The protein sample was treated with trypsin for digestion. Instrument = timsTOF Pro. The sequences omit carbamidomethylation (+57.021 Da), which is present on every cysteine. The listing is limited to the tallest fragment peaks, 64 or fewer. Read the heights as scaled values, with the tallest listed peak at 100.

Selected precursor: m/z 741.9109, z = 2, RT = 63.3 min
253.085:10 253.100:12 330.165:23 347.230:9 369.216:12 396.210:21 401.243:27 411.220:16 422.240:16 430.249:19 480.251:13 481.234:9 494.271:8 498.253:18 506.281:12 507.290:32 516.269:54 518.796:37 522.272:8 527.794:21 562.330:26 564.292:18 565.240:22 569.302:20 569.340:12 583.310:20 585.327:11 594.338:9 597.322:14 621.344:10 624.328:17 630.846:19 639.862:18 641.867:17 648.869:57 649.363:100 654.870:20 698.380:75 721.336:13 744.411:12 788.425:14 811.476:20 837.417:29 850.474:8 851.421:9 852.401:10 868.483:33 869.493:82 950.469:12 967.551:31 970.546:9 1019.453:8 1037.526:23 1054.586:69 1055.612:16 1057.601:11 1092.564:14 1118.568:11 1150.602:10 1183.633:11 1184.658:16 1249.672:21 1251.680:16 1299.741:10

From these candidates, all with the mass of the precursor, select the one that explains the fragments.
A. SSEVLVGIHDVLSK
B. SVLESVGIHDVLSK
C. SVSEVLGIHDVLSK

Candidate B, SVLESVGIHDVLSK. The b and y ion matches total 9 for A, 12 for B and 7 for C.

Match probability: 99%
Annotation:
internal-LES 330.165
y3 347.230
b4-18 411.220
b5-18 498.253
b5 516.269
y10-18(2+) 518.796
y10(2+) 527.794
y11-18(2+) 583.310
b6-18 597.322
y12-18(2+) 639.862
y12(2+) 648.869
y6 698.380
y7 811.476
y8-18 850.474
y8 868.483
y9 967.551
b10 1037.526
y10 1054.586
b11-18 1118.568
y11 1183.633
b12 1249.672